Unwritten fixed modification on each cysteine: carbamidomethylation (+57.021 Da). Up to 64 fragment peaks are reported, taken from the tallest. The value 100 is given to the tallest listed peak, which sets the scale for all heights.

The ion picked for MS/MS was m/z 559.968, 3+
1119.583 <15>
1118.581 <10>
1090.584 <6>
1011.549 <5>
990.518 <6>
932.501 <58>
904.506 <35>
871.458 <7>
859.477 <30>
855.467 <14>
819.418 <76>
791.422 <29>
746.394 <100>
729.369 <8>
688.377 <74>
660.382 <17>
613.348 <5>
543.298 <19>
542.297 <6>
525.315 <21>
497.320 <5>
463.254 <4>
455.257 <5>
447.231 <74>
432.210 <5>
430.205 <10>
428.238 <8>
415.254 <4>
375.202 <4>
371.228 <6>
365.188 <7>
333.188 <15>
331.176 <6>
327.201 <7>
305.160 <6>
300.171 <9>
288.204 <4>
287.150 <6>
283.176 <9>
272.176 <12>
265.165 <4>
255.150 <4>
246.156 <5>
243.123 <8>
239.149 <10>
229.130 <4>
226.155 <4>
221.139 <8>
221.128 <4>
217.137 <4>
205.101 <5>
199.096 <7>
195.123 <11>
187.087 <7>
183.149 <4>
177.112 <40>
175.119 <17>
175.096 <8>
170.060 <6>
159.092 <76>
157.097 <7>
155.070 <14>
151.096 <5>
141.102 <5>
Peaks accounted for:
* 175.119 = y1
* 246.156 = y2
* 333.188 = y3
* 447.231 = y4
* 746.394 = y6
* 859.477 = y7
* 990.518 = y8
* 525.315 = b5
* 688.377 = b6
* 819.418 = b7
* 932.501 = b8
* 1118.581 = b9
* 229.130 = y2-NH3
* 430.205 = y4-NH3
* 729.369 = y6-NH3
* 365.188 = y6-NH3²⁺
* 497.320 = a5
* 660.382 = a6
* 791.422 = a7
* 904.506 = a8
* 1090.584 = a9
* 272.176 = int(LW-CO)
* 300.171 = int(LW)
* 159.092 = W immonium
Interpretation: RPLSAYMLWLNSAR (prob. 99%)
Molecular formula: C76H120N22O19S; Calculated monoisotopic mass: 1676.8821 Da; Backbone bonds with an ion: 9 of 13; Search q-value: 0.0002; Source protein: High mobility group protein D (HmgD, Q05783); Residues: 7-20; Protein's organism: Drosophila melanogaster; Observed mass: 1676.882 Da; Order taken from the database: R1-A5

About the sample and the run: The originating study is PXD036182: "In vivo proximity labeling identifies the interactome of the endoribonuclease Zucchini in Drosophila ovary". The sample was sourced from Drosophila melanogaster. Recorded for this sample: material: ovary; extract: streptavidin-enriched biotinylated peptides. The peptides result from digestion with trypsin. Mass spectrometer: Orbitrap Eclipse. Fragmentation method: HCD.